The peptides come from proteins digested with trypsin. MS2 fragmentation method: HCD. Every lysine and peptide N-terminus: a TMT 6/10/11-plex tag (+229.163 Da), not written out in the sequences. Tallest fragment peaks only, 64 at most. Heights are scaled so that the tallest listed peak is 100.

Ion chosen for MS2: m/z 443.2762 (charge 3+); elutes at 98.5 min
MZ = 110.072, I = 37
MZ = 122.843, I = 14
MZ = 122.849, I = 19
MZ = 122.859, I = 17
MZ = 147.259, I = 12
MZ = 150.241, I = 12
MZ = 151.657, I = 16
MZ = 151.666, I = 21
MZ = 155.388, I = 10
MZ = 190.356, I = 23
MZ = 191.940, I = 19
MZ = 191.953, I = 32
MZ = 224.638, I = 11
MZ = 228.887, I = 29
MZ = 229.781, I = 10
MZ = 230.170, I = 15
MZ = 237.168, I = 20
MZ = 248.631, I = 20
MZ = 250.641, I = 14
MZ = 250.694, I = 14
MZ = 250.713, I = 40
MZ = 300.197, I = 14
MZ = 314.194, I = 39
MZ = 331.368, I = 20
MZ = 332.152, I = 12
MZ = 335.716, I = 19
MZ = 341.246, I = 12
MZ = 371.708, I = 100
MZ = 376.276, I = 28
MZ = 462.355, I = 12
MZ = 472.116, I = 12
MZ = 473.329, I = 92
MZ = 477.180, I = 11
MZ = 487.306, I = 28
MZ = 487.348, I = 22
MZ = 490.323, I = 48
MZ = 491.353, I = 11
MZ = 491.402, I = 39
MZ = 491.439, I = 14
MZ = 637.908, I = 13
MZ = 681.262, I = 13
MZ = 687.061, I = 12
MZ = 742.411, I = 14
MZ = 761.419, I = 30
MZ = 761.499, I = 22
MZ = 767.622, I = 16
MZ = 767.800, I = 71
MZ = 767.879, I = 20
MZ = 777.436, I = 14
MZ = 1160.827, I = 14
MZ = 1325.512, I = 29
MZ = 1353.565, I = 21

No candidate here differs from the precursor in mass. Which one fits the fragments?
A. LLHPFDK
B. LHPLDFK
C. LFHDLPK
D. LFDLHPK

Best fit: C

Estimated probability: 90%
What each peak is:
- b4 2+, 371.708
- y2, 473.329
- b2, 490.323
- b3 2+, 314.194
- Imm-H, 110.072
- y1, 376.276
- y2 2+, 237.168
- whole tag, 230.170
- b4, 742.411